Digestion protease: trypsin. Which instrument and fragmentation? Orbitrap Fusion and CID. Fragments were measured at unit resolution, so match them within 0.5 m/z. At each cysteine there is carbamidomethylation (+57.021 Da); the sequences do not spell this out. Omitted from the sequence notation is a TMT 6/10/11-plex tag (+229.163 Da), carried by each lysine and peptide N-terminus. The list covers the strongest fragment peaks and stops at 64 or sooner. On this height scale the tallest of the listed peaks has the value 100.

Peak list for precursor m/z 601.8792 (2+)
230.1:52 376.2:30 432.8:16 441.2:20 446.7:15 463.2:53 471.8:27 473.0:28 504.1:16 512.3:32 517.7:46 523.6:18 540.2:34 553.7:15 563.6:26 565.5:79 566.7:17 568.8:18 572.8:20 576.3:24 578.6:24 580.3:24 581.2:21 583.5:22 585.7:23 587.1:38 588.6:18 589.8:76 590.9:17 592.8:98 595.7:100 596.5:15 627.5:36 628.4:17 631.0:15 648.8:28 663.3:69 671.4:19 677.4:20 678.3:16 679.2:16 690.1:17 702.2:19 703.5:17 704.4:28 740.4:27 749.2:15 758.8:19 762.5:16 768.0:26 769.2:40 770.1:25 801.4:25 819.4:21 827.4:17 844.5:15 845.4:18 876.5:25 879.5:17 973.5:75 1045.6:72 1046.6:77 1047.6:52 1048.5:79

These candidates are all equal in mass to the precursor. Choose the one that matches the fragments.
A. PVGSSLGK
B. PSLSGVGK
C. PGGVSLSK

C
b and y ions matched to peaks: 4 for A, 6 for B and 12 for C.

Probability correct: 99%
Peak annotations:
376.2	y1
441.2	b3
463.2	y2
540.2	b4
576.3	y3
592.8	prec-H2O(2+)
663.3	y4
740.4	b6
762.5	y5
801.4	y6-H2O
819.4	y6
827.4	b7
876.5	y7